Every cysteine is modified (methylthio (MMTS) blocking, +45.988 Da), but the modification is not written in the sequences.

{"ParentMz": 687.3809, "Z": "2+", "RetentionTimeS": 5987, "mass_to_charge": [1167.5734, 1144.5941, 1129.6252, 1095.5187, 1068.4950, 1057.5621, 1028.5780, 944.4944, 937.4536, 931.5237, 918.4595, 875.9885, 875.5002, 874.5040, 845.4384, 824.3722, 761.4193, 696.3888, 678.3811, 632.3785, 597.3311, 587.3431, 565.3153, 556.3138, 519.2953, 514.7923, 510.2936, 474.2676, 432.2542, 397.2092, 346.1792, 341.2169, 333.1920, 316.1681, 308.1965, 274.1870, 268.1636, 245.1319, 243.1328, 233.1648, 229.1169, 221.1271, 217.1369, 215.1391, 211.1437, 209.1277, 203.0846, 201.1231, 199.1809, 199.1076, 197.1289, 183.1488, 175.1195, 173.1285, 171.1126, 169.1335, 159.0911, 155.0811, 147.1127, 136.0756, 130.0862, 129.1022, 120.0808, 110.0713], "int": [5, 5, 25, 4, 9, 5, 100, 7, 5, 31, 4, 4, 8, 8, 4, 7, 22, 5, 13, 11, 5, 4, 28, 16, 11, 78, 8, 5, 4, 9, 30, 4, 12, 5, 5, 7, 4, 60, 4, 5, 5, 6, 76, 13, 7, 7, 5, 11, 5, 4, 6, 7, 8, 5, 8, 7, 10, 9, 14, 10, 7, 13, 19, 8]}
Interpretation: MLTPGIELSVWK
Probability correct: 0.99
PTMs: none
Chemical formula: C64H104N14O17S
Monoisotopic mass: 1372.7425 Da
Precursor mass error: +3.5 ppm
Matched intensity: 76%
Cleavages seen: 9 of 11
Protein: Poly (ADP-ribose) polymerase family, member 9 (Parp9, A0A8I6AD67)
Residues: 179-190
Observed mass: 1372.747 Da
Order taken from the database: M1-L2, S9-V10
Fragment annotation:
129.1022 y(1)-H2O
130.0862 y(1)-NH3
147.1127 y(1)
155.0811 int(PG)
159.0911 W immonium
171.1126 int(GI)
173.1285 int(LS-CO)
197.1289 int(LT-H2O)
199.1076 int(TP)
201.1231 int(LS)
215.1391 int(LT)
217.1369 a(2)
243.1328 int(IE)
245.1319 b(2)
268.1636 int(PGI)
316.1681 y(2)-NH3
333.1920 y(2)
346.1792 b(3)
397.2092 int(PGIE)
510.2936 int(PGIEL)
514.7923 y(9) 2+
519.2953 y(4)
556.3138 y(10)-H2O 2+
565.3153 y(10) 2+
632.3785 y(5)
761.4193 y(6)
874.5040 y(7)
875.5002 y(7) isotope
931.5237 y(8)
1028.5780 y(9)
1129.6252 y(10)

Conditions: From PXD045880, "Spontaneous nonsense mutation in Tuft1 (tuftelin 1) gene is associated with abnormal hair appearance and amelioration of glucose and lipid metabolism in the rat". This sample is of Rattus norvegicus origin. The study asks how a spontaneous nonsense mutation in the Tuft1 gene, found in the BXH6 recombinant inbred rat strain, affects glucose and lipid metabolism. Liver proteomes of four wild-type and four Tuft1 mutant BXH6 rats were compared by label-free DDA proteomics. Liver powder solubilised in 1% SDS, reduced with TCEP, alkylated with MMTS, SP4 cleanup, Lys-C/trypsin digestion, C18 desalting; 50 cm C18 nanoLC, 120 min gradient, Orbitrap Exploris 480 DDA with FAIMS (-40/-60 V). Recorded for this sample: strain: BXH6 recombinant inbred; material: liver; genotype: Tuft1 nonsense mutant. Digested with trypsin. Peptides were fragmented with HCD and the spectra were recorded on Orbitrap Exploris 480.